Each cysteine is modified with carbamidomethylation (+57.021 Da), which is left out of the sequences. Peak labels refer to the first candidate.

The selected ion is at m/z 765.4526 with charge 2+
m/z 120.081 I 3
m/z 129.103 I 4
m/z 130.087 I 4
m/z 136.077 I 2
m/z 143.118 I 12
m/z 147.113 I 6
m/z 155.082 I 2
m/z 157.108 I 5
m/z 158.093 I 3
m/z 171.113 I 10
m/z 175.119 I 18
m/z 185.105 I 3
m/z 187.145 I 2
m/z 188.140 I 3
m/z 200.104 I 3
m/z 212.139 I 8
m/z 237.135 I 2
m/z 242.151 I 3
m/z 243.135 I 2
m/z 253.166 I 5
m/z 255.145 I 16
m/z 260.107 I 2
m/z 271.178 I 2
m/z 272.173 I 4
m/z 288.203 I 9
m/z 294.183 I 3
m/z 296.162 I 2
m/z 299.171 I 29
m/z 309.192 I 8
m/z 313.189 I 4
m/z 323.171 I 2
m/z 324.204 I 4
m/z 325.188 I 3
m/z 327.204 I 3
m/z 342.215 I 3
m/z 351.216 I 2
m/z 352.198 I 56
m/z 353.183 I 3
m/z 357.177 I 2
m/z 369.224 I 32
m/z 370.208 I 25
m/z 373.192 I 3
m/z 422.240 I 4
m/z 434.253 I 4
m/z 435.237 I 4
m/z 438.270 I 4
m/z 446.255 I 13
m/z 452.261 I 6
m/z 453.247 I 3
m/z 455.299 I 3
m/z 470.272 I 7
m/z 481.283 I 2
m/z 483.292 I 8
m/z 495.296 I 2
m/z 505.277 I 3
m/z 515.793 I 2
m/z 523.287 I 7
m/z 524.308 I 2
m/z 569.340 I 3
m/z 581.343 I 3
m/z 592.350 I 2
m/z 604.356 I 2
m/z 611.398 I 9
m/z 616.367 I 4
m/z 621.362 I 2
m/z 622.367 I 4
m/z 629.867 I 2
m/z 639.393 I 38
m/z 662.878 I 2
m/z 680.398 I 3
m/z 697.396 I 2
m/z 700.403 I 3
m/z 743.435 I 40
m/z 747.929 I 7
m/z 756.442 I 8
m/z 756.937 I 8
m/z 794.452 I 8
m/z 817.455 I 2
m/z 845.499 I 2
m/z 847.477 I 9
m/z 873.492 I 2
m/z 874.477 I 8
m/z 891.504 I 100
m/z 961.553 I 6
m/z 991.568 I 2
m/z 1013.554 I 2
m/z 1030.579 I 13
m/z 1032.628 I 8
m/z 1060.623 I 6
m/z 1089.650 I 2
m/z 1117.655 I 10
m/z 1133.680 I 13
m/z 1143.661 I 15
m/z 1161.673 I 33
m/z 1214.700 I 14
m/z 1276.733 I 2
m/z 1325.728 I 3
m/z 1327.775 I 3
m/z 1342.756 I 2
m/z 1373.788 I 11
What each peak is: y1 +R 175.119; y2 +P 272.173; y3 +P 369.224; y4 +T 470.272; y5 +V 569.340; y6 +Q 697.396; y7 +P 794.452; y8 +P 891.504; y8^2+ 446.255; y9^2+ +R 524.308; y11^2+ +AL 616.367; y12^2+ +Q 680.398; b2 +GL 171.113; b3 +Q 299.171; b4 +A 370.208; b5 +L 483.292; b6 +R 639.393; b9 +PPQ 961.553; b9^2+ 481.283; b10 +V 1060.623; b11 +T 1161.673; b11^2+ 581.343; b12^2+ +P 629.867; y1-18 157.108; y1-17 158.093; y2-17 255.145; y3-18 351.216; y4-18 452.261; y4-17 453.247; y8-18 873.492; y8-17 874.477; y9-17 1030.579; y9-17^2+ 515.793; y11-17 1214.700; y12-17 1342.756; b4-18 352.198; b4-17 353.183; b6-17 622.367; b11-18 1143.661; a2 143.118; a3 271.178; a4 342.215; a5 455.299; a6 611.398; a10 1032.628; a11 1133.680; prec-18^2+ 756.442; prec-17^2+ 756.937; internal QA 200.104; internal LQ 242.151; internal TPP 296.162; internal LQA 313.189; internal PPQ 323.171; internal PQV 325.188; internal PPQV 422.240; internal PPQVT 523.287
Possible sequences:
1. GLQALRPPQVTPPR, 99%
Chemical formula: C68H116N22O18
Theoretical neutral mass: 1528.8838 Da
Precursor error: +4.5 ppm
Protein match: Proline-rich protein 36 (PRR36, Q9H6K5)
Measured neutral mass: 1528.891 Da

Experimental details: The sample was sourced from Homo sapiens. Sample conditions: clinical group: histologically normal; time: fetal; material: brain; extract: basic reversed-phase peptide fractionation; method: basic reversed-phase fractionation, LTQ Orbitrap Elite; fraction: 16. The sample was digested using trypsin. Fragmentation was carried out by HCD.